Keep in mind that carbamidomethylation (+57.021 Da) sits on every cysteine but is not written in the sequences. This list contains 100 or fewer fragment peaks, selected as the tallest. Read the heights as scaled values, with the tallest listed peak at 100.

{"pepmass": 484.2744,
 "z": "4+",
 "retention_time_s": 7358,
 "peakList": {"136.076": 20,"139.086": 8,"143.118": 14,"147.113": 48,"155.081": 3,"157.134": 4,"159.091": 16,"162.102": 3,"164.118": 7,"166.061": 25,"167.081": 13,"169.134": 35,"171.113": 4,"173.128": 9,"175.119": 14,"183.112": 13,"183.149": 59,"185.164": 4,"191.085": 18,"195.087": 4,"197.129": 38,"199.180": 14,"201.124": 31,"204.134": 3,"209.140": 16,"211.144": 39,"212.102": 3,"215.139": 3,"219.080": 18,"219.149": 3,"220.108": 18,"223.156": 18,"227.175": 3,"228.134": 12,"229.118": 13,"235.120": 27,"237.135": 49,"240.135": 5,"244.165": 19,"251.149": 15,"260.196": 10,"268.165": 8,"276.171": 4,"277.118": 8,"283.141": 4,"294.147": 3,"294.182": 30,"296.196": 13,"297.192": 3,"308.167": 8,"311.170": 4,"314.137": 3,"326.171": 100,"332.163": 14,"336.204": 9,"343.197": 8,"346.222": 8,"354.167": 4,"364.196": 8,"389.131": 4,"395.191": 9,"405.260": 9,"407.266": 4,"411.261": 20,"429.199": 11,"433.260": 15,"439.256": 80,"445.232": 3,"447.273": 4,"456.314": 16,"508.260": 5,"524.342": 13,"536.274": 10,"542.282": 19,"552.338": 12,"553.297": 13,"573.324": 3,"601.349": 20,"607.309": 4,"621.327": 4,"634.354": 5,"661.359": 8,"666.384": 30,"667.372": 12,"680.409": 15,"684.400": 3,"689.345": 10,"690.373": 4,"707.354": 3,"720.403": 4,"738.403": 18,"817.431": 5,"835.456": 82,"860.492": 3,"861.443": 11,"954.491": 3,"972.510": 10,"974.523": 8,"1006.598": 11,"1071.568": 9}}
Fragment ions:
147.11	y1
183.15	a2
201.12	y5+++
204.13	y3++
211.14	b2
276.17	y2-H2O
294.18	y2
296.20	internal PVV
311.17	internal NPV
326.17	internal PLD
336.20	internal VVH
407.27	y3
411.26	a4
429.20	internal HPHG
439.26	b4
445.23	internal HGHI
524.34	a5
542.28	internal PHGHI
552.34	b5
553.30	internal PLDIN
601.35	y5
634.35	y11++
666.38	b6
667.37	internal PVVHPH
738.40	y6
835.46	y7
972.51	y8
1071.57	y9
Ranking:
1) LPLDINPVVHPHGHIFK picked at isotope +1: 55%
2) LPLDIN(+0.98)PVVHPHGHIFK: 35%
Organism: Homo sapiens
Neutral mass: 1933.068 Da (M+1 peak)

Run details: The origin of the sample is Homo sapiens. Enzyme: trypsin. MS/MS fragmentation: HCD.